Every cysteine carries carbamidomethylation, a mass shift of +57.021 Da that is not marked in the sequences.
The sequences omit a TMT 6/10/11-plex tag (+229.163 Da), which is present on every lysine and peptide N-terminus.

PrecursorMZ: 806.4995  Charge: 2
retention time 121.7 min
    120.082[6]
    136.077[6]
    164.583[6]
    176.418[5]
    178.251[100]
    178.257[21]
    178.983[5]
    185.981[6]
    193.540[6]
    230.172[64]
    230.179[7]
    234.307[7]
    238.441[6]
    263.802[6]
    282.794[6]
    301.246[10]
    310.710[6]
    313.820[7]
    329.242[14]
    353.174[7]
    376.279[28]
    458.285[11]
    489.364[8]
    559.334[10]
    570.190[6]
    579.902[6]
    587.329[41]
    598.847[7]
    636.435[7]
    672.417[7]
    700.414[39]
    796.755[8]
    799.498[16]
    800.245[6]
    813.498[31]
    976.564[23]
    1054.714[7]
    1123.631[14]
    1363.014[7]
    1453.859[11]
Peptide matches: {"VEEIIYFIK": "99%"}
PTMs: only the fixed ones; Elemental formula: C73[13C]8H128N12[15N]2O19; Intensity explained: 57%; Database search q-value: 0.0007; Protein match: Transcriptional regulator, AraC family (Dhaf_4320, B8FUQ5); Precursor neutral mass: 1610.984 Da; Stretches of unproven order: none
Peak assignments: F immonium 120.082; Y immonium 136.077; tag ion 230.172; a_1 301.246; b_1 329.242; y_1 376.279; b_2 458.285; y_2 489.364; a_3 559.334; b_3 587.329; y_3 636.435; a_4 672.417; b_4 700.414; y_4 799.498; b_5 813.498; b_6 976.564; b_7 1123.631

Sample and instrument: Sample from Desulfitobacterium hafniense DCB-2. Sample details: strain: DCB-2; material: cells; extract: OFF-Gel peptide fraction; fraction: 02. The protein sample was treated with trypsin for digestion. Precursors were fragmented using HCD; instrument: Orbitrap Fusion Lumos.